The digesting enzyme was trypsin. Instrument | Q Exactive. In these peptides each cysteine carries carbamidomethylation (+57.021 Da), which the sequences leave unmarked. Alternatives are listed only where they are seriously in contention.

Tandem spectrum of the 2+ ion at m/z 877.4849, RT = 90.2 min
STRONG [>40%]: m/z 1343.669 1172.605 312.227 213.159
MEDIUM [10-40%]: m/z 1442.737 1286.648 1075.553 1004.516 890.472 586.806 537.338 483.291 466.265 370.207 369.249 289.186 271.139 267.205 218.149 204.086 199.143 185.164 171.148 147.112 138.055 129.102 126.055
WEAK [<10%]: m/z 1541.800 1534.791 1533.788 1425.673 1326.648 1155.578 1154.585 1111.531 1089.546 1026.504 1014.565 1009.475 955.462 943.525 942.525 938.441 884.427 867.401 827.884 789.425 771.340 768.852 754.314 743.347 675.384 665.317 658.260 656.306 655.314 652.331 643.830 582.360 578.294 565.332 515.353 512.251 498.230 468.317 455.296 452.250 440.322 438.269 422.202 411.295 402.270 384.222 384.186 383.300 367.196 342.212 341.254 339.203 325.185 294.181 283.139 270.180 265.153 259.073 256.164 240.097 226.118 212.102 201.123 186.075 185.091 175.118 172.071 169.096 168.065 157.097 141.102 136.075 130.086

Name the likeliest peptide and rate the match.
VLVVGNPANTNCLIAAK (99%)

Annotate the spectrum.
147.11 (y1); 218.15 (y2); 289.19 (y3); 402.27 (y4); 515.35 (y5); 675.38 (y6); 789.43 (y7); 890.47 (y8); 1004.52 (y9); 1075.55 (y10); 1172.61 (y11); 586.81 (y11++); 1286.65 (y12); 643.83 (y12++); 1343.67 (y13); 1442.74 (y14); 1541.80 (y15); 213.16 (b2); 312.23 (b3); 411.30 (b4); 468.32 (b5); 582.36 (b6); 129.10 (y1-H2O); 130.09 (y1-NH3); 201.12 (y2-NH3); 1154.59 (y11-H2O); 1155.58 (y11-NH3); 578.29 (y11-NH3++); 1326.65 (y13-NH3); 565.33 (b6-NH3); 185.16 (a2); 383.30 (a4); 440.32 (a5); 141.10 (internal PA-CO); 157.10 (internal VG); 169.10 (internal PA); 171.15 (internal VV-CO); 172.07 (internal GN); 199.14 (internal VV); 212.10 (internal NP); 256.16 (internal VVG); 271.14 (internal VGN); 283.14 (internal NPA); 369.25 (internal LVVG); 370.21 (internal VVGN); 384.19 (internal PANT); 498.23 (internal PANTN); 658.26 (internal PANTNC)

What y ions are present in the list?
y1, y2, y3, y4, y5, y6, y7, y8, y9, y10, y11, y12, y13, y14 and y15.

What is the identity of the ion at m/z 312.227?
The peak at m/z 312.227 is assigned to b3, which represents the first 3 residues (VLV), charge 1+.

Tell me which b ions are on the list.
b2, b3, b4, b5 and b6.